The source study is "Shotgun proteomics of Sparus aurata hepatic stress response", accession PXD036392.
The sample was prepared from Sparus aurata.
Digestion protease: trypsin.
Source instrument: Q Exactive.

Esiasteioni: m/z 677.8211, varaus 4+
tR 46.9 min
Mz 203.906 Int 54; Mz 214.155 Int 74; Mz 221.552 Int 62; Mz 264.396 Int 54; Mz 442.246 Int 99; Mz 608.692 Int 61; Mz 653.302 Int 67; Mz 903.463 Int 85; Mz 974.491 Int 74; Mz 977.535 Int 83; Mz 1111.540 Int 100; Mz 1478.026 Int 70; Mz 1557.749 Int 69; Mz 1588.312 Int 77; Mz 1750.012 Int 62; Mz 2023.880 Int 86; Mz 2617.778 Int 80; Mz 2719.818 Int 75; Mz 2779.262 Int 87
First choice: RFYEGVNGPSTQSSSHAGDQELVSR
Certainty: 0.60
Other contenders: nothing close
Peaks accounted for: 653.302 -> b5 | 903.463 -> y8 | 974.491 -> y9 | 1111.540 -> y10